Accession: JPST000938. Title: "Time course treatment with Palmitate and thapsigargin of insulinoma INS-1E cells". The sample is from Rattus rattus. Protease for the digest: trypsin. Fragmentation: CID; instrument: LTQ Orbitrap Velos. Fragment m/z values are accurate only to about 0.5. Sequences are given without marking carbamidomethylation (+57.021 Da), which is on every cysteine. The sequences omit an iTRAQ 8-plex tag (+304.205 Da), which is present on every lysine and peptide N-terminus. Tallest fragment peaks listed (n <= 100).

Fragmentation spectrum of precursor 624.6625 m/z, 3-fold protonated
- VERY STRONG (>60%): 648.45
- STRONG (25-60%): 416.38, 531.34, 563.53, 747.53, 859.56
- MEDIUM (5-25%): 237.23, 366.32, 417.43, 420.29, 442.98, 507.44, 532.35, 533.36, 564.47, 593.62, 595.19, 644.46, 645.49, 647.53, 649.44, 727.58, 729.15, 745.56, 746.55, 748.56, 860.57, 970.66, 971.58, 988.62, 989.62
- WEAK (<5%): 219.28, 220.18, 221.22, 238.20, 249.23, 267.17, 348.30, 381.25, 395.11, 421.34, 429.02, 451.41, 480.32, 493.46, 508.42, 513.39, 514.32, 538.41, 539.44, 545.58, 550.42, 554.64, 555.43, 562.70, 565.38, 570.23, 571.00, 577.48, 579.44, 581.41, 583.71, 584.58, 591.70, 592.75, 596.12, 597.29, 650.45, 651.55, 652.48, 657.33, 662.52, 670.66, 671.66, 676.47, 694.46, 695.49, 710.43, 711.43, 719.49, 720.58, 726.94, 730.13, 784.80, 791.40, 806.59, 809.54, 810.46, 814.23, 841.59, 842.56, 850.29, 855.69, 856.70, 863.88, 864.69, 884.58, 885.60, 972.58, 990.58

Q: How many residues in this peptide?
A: It has 14 residues.

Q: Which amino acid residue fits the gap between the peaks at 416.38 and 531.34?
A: The observed gap, 114.96, agrees with the residue mass of aspartate (D), 115.03.

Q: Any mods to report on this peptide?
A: None to report.

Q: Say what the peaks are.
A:
416.38  y4
417.43  y4 isotope
420.29  b1
442.98  b5(2+)
507.44  b6(2+)
514.32  y5-17
531.34  y5
532.35  y5 isotope
563.53  y10(2+)
644.46  y6
645.49  y6 isotope
648.45  b3
649.44  b3 isotope
726.94  y13(2+)
729.15  b10(2+)
745.56  y7
746.55  y7 isotope
747.53  b4
748.56  b4 isotope
859.56  y8
860.57  y8 isotope
884.58  b5
885.60  b5 isotope
988.62  y9
989.62  y9 isotope

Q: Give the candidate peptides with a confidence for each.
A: {"DLDVHENTIDGLAR": 0.99}

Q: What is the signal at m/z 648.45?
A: At m/z 648.45 the ion is b3, which denotes the first 3 residues (DLD), charge 1+.

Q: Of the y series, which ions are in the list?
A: y4, y5, y6, y7, y8, y9, y10 and y13.

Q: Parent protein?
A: Kunitz-type protease inhibitor 2 (Spint2, Q6P796, Rattus norvegicus), residues 31 to 44.

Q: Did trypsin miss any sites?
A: No missed sites.